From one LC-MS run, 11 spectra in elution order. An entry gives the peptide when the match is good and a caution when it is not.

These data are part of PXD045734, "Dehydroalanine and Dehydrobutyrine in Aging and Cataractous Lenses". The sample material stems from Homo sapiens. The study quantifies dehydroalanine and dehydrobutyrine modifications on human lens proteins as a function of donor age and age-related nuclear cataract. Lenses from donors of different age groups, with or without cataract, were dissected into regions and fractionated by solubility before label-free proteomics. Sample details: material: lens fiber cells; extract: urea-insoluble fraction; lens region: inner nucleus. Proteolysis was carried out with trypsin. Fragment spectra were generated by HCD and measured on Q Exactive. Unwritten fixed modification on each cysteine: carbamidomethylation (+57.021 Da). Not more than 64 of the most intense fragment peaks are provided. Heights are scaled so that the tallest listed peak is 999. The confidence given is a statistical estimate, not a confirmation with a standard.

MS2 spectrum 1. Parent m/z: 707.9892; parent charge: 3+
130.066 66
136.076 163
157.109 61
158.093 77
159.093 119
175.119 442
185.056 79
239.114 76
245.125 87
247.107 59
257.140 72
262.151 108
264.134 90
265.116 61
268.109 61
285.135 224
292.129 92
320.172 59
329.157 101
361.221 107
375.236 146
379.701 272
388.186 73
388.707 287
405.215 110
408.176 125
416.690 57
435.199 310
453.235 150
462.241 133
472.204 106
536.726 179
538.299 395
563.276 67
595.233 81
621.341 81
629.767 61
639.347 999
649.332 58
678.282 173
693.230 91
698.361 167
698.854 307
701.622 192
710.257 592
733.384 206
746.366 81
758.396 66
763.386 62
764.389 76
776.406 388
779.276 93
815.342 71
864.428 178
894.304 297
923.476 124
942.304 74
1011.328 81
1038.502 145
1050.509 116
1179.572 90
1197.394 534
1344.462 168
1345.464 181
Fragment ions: 136.08 -> imm(Y); 157.11 -> y1-H2O; 158.09 -> y1-NH3; 159.09 -> imm(W); 175.12 -> y1; 329.16 -> b3; 361.22 -> y3; 408.18 -> b7^2+; 472.20 -> b8^2+; 536.73 -> b9^2+; 563.28 -> y5; 629.77 -> b10^2+; 678.28 -> b6; 733.38 -> y7; 815.34 -> b7; 864.43 -> y8; 1050.51 -> y9
First choice: RGDYADHQQ(+0.98)WMGLSDSVR
Match probability: 90%
Other candidates: RGDYADHQ(+0.98)QWMGLSDSVR (10%)
Positional isomers that this scan does not fully resolve.
Modifications: deamidation on Q9
Explained intensity: 23%
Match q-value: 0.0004
Protein match: Gamma-crystallin D (CRYGD, P07320)
Organism: Homo sapiens

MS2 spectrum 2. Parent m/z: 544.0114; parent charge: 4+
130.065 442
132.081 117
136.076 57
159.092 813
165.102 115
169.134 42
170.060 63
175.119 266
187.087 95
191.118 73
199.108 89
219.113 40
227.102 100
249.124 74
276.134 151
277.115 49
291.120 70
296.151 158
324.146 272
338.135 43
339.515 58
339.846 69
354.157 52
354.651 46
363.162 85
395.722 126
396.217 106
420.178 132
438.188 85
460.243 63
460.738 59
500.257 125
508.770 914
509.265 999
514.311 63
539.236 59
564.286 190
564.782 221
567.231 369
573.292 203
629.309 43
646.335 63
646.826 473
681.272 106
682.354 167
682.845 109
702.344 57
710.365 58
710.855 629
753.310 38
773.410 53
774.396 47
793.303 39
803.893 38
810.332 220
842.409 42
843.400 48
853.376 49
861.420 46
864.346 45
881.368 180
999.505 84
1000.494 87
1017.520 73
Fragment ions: 159.09 -> imm(W); 175.12 -> y1; 191.12 -> internal-AF-CO; 199.11 -> internal-Q(+0.98)P-CO; 219.11 -> internal-AF; 227.10 -> internal-Q(+0.98)P; 276.13 -> internal-GAF; 296.15 -> a2; 324.15 -> b2; 339.52 -> y8^3+; 339.85 -> y8^3+ isotope; 395.72 -> y6^2+; 420.18 -> b3-H2O; 438.19 -> b3; 460.24 -> y7^2+; 500.26 -> y8-NH3^2+; 508.77 -> y8^2+; 514.31 -> y4-NH3; 539.24 -> a4; 564.29 -> y9-H2O^2+; 564.78 -> y9-NH3^2+; 567.23 -> b4; 573.29 -> y9^2+; 646.83 -> y10^2+; 702.34 -> y12-NH3^2+; 710.86 -> y12^2+; 753.31 -> b5; 773.41 -> y6-NH3; 793.30 -> b6-NH3; 803.89 -> y13^2+; 810.33 -> b6; 853.38 -> a7; 864.35 -> b7-NH3; 881.37 -> b7; 999.51 -> y8-NH3
First choice: HWNEWGAFQ(+0.98)PQ(+0.98)MQSLRR
Match probability: 55%
Other candidates: HWNEWGAFQPQ(+0.98)MQ(+0.98)SLRR (35%); HWNEWGAFQ(+0.98)PQMQ(+0.98)SLRR (10%)
Positional isomers that this scan does not fully resolve.
Protein match: Beta-crystallin B1 (CRYBB1, P53674)
Organism: Homo sapiens

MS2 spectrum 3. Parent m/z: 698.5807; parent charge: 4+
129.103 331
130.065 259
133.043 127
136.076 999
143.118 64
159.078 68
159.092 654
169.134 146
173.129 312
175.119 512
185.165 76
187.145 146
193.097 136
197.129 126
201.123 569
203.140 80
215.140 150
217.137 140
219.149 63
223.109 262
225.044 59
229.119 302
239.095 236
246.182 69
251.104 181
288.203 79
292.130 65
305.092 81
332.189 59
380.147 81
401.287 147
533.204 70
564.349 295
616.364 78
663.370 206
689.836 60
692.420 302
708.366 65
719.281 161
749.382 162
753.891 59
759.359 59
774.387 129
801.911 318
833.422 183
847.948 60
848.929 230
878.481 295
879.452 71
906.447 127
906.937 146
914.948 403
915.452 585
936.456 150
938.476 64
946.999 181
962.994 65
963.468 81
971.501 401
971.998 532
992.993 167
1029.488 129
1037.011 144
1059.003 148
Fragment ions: 133.04 -> imm(C(cam)); 136.08 -> imm(Y); 159.09 -> imm(W); 175.12 -> y1; 201.12 -> a2; 229.12 -> b2; 288.20 -> y2; 292.13 -> internal-YQ; 305.09 -> internal-SGC; 401.29 -> y3; 533.20 -> b5; 564.35 -> y4; 719.28 -> b6; 833.42 -> y13^2+; 878.48 -> y7; 906.45 -> y14-NH3^2+; 914.95 -> y14^2+; 915.45 -> y14^2+ isotope; 962.99 -> y15-NH3^2+; 971.50 -> y15^2+; 972.00 -> y15^2+ isotope; 1037.01 -> y16^2+
First choice: VESGCWMLYERPNYQGQ(+0.98)QYLLR
Match probability: 75%
Other candidates: VESGCWMLYERPNYQGQQ(+0.98)YLLR (10%); VESGCWMLYERPN(+0.98)YQGQQYLLR (5%)
Positional isomers that this scan does not fully resolve.
Protein match: Gamma-crystallin C (CRYGC, P07315)
Organism: Homo sapiens

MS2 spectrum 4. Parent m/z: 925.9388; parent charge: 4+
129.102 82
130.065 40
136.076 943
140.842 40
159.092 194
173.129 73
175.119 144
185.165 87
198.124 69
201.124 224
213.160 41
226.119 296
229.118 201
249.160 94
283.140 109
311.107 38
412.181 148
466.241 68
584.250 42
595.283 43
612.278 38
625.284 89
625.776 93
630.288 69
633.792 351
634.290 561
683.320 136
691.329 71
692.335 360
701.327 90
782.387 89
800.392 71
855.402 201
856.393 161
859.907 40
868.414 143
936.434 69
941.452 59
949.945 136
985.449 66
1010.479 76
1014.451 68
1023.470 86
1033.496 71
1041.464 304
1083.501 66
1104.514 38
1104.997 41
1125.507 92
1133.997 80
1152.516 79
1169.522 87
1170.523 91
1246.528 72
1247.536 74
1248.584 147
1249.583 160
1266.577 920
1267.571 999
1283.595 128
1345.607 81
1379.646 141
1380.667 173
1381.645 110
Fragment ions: 136.08 -> imm(Y); 159.09 -> imm(W); 175.12 -> y1; 198.12 -> internal-PQ-CO; 201.12 -> a2; 226.12 -> internal-PQ; 229.12 -> b2; 283.14 -> internal-PQG; 311.11 -> internal-YM(+15.99); 412.18 -> internal-PQGE; 466.24 -> y3; 595.28 -> y4; 612.28 -> b6-H2O; 625.28 -> y10-NH3^2+; 630.29 -> b6; 633.79 -> y10^2+; 683.32 -> b7-H2O; 692.34 -> y5; 701.33 -> b7; 782.39 -> b8-H2O; 800.39 -> b8; 855.40 -> y6; 868.41 -> b16^2+; 949.95 -> b17^2+; 1014.45 -> b18-H2O^2+; 1023.47 -> b18^2+; 1041.46 -> y8; 1105.00 -> b19^2+; 1169.52 -> y9; 1170.52 -> y9 isotope; 1266.58 -> y10; 1267.57 -> y10 isotope; 1379.65 -> y11
First choice: VEGGTWAVYERPN(+0.98)FAGYM(+15.99)YILPQGEYPEYQR
Match probability: 80%
Other candidates: VEGGTWAVYER(+0.98)PNFAGYM(+15.99)YILPQGEYPEYQR (5%)
Positional isomers that this scan does not fully resolve.
Protein match: Gamma-crystallin S (CRYGS, P22914)
Organism: Homo sapiens

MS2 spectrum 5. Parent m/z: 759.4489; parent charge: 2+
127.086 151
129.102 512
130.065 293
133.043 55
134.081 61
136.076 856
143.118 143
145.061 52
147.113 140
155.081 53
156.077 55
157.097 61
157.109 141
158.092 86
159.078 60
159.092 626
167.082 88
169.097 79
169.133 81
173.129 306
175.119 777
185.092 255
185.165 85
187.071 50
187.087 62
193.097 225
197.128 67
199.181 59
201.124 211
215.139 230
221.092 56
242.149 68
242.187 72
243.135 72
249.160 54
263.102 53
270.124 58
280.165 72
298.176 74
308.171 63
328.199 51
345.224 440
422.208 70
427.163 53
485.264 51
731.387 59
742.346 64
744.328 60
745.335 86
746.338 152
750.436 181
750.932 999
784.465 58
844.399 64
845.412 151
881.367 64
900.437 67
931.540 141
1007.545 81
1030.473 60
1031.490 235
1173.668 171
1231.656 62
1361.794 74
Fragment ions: 157.11 -> y1-H2O; 158.09 -> y1-NH3; 175.12 -> y1; 242.15 -> internal-ALG; 328.20 -> y3-NH3; 345.22 -> y3; 750.44 -> precursor-H2O^2+; 750.93 -> precursor-NH3^2+; 784.47 -> b8; 931.54 -> b9; 1007.55 -> y9; 1173.67 -> b11; 1361.79 -> y13
First choice: RALGISSVFLQ(+0.98)GLR
Match probability: 80%
Other candidates: none in contention

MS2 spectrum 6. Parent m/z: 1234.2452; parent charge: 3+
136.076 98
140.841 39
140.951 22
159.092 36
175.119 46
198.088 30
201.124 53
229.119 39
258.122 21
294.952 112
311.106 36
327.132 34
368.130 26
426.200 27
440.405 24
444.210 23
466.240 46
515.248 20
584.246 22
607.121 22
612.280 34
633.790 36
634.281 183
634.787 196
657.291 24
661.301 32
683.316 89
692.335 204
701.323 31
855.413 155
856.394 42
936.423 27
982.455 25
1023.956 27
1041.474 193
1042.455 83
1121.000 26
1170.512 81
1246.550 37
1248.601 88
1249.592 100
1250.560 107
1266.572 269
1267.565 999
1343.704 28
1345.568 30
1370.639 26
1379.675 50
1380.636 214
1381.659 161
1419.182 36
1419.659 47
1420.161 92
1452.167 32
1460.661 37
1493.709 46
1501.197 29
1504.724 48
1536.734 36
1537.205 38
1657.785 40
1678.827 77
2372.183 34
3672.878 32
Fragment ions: 136.08 -> imm(Y); 159.09 -> imm(W); 175.12 -> y1; 201.12 -> a2; 229.12 -> b2; 258.12 -> internal-WA; 311.11 -> internal-YM(+15.99); 368.13 -> internal-GYM(+15.99); 426.20 -> b5-H2O; 444.21 -> b5; 466.24 -> y3; 612.28 -> b6-H2O; 634.28 -> y10^2+; 634.79 -> y10^2+ isotope; 683.32 -> b7-H2O; 692.34 -> y5; 701.32 -> b7; 855.41 -> y6; 1041.47 -> y8; 1170.51 -> y9; 1248.60 -> b11; 1267.57 -> y10; 1380.64 -> y11; 1493.71 -> y12
First choice: VEGGTWAVYERPNFAGYM(+15.99)YILPQ(+0.98)GEYPEYQR
Match probability: 70%
Other candidates: VEGGTWAVYERP(+15.99)NFAGYMYILPQ(+0.98)GEYPEYQR (15%)
Positional isomers that this scan does not fully resolve.

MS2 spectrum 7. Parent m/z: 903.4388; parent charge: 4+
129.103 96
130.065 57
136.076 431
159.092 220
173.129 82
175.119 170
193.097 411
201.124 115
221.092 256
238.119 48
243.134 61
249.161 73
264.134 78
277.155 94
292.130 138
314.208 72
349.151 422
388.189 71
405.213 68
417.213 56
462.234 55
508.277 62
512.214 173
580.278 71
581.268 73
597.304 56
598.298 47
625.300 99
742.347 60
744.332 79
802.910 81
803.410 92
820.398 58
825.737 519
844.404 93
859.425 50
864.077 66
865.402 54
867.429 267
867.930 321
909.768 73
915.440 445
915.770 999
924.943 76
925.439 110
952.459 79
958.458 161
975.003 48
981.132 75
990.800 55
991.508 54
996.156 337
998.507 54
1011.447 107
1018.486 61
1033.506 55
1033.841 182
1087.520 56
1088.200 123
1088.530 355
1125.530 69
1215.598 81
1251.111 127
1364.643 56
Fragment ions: 136.08 -> imm(Y); 159.09 -> imm(W); 173.13 -> internal-SL-CO; 175.12 -> y1; 193.10 -> a2; 201.12 -> internal-SL; 221.09 -> b2; 243.13 -> internal-LE; 249.16 -> internal-YL-CO; 264.13 -> internal-YQ-CO; 277.16 -> internal-YL; 292.13 -> internal-YQ; 349.15 -> b3; 405.21 -> internal-QYL; 508.28 -> y8^2+; 512.21 -> b4; 597.30 -> a5; 625.30 -> b5; 803.41 -> y13^2+; 825.74 -> y19^3+; 859.43 -> y14-NH3^2+; 864.08 -> y20^3+; 867.43 -> b7; 867.93 -> y14^2+; 915.44 -> y22^3+; 915.77 -> y22^3+ isotope; 924.94 -> y15^2+; 925.44 -> y15^2+ isotope; 958.46 -> y23^3+; 996.16 -> y24^3+; 998.51 -> y8-NH3; 1033.84 -> y25^3+; 1088.20 -> y26^3+; 1088.53 -> y26^3+ isotope
First choice: GYQYLLEPGDFRHWNEWGAFQ(+0.98)PQMQSLRR
Match probability: 55%
Other candidates: GYQYLLEPGDFRHWN(+0.98)EWGAFQPQMQSLRR (10%); GYQYLLEPGDFRHWNEWGAFQPQMQSLRR via the M+1 peak (10%)

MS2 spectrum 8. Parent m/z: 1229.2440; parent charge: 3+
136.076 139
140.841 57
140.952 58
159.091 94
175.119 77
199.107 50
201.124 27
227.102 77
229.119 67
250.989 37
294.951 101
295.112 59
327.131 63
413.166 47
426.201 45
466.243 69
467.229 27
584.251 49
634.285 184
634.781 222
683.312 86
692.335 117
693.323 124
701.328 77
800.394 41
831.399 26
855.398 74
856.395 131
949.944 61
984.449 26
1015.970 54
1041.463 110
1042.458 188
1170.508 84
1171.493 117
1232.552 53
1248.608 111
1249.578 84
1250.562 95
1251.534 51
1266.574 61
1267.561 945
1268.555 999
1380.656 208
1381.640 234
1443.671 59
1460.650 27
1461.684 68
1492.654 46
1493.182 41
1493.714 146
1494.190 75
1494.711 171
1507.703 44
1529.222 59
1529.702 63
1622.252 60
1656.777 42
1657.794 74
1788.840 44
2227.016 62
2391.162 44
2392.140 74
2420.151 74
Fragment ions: 136.08 -> imm(Y); 159.09 -> imm(W); 175.12 -> y1; 199.11 -> internal-PQ(+0.98)-CO; 201.12 -> a2; 227.10 -> internal-PQ(+0.98); 229.12 -> b2; 295.11 -> internal-YM; 413.17 -> internal-PQ(+0.98)GE; 426.20 -> b5-H2O; 467.23 -> y3; 634.78 -> y10^2+; 683.31 -> b7-H2O; 693.32 -> y5; 701.33 -> b7; 800.39 -> b8; 856.40 -> y6; 1042.46 -> y8; 1171.49 -> y9; 1248.61 -> b11; 1249.58 -> b22-NH3^2+; 1250.56 -> y10-H2O; 1251.53 -> y10-NH3; 1268.56 -> y10; 1381.64 -> y11; 1443.67 -> y23^2+; 1493.18 -> y24^2+; 1494.71 -> y12; 1657.79 -> y13; 1788.84 -> y14; 2227.02 -> y18; 2420.15 -> y20-H2O
First choice: VEGGTWAVYERPNFAGYMYILPQ(+0.98)GEYPEYQ(+0.98)R
Match probability: 55%
Other candidates: VEGGTWAVYERPN(+0.98)FAGYMYILPQ(+0.98)GEYPEYQR (20%); VEGGTWAVYERPN(+0.98)FAGYMYILPQGEYPEYQ(+0.98)R (15%)
Positional isomers that this scan does not fully resolve.
Protein match: Gamma-crystallin S (CRYGS, P22914)
Organism: Homo sapiens

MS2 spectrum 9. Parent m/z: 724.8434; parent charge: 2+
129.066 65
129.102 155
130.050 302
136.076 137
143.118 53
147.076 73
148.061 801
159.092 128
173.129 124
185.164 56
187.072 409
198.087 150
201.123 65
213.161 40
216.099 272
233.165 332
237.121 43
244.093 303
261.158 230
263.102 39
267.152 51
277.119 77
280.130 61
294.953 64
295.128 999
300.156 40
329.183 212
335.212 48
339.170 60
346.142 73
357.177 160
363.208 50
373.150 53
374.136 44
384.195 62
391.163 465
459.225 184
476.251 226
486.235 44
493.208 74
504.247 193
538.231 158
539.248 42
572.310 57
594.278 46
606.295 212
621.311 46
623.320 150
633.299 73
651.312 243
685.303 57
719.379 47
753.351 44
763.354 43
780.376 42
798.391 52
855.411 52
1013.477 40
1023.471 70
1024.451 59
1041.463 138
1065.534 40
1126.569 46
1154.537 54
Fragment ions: 130.05 -> y1-H2O; 148.06 -> y1; 187.07 -> internal-GE; 216.10 -> internal-DQ-CO; 233.17 -> a2; 244.09 -> internal-DQ; 261.16 -> b2; 263.10 -> internal-FD; 277.12 -> y2-H2O; 295.13 -> y2; 300.16 -> internal-EGL; 357.18 -> internal-GEGL; 391.16 -> internal-FDQ; 476.25 -> a4; 486.24 -> b4-H2O; 504.25 -> b4; 538.23 -> internal-FDQF; 594.28 -> y5; 623.32 -> a5; 633.30 -> b5-H2O; 651.31 -> b5; 780.38 -> b6-H2O; 798.39 -> b6; 855.41 -> b7; 1013.48 -> a9; 1023.47 -> b9-H2O; 1024.45 -> b9-NH3; 1041.46 -> b9; 1154.54 -> b10
First choice: LFDQFFGEGLFE
Match probability: 99%
Other candidates: none in contention
Modifications: none
Explained intensity: 69%
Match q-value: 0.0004
Protein match: Alpha-crystallin A chain (CRYAA, P02489)
Organism: Homo sapiens

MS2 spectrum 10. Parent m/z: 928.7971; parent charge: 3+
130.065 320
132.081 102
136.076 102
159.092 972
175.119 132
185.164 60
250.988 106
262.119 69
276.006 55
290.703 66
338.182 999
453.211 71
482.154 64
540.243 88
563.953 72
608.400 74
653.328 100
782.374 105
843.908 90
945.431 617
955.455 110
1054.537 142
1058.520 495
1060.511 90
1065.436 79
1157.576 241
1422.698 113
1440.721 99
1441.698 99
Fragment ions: 136.08 -> imm(Y); 159.09 -> imm(W); 175.12 -> y1; 262.12 -> b2; 338.18 -> y2; 453.21 -> y3; 540.24 -> y4; 653.33 -> y5; 782.37 -> y6; 945.43 -> y7; 955.46 -> b8; 1054.54 -> b9; 1058.52 -> y8; 1157.58 -> y9; 1422.70 -> b13-H2O; 1440.72 -> b13
First choice: FNEIHSLNVLEGSWVLYELSN(+0.98)YR via the M+1 peak
Match probability: 85%
Other candidates: none in contention
Modifications: deamidation on N21
Explained intensity: 78%
Protein match: Gamma-crystallin D (CRYGD, P07320)
Organism: Homo sapiens

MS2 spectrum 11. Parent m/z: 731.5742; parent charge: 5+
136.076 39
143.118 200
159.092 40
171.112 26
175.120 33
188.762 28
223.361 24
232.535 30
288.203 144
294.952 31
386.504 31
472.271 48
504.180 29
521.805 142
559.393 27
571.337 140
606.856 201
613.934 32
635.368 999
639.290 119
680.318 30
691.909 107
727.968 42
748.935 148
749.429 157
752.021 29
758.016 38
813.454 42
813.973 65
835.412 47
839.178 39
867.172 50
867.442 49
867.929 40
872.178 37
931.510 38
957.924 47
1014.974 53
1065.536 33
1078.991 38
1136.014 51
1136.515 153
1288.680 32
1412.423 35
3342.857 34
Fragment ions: 143.12 -> a2; 159.09 -> imm(W); 171.11 -> b2; 175.12 -> y1; 288.20 -> y2; 472.27 -> y8^2+; 521.81 -> y9^2+; 571.34 -> y10^2+; 606.86 -> y11^2+; 635.37 -> y12^2+; 639.29 -> b16^3+; 691.91 -> y13^2+; 727.97 -> precursor-H2O^5+; 749.43 -> y14^2+; 758.02 -> b19^3+; 813.45 -> y15^2+; 1014.97 -> b17^2+; 1078.99 -> b18^2+; 1136.52 -> b19^2+
First choice: GLEN(+0.98)TLHDAKHWHDMELQN(+0.98)LGAVVGRLEAELR
Match probability: 40%
Other candidates: GLENTLHDAKHWHDMELQN(+0.98)LGAVVGRLEAELR via the M+1 peak (25%); GLEN(+0.98)TLHDAKHWHDMELQ(+0.98)NLGAVVGRLEAELR (5%)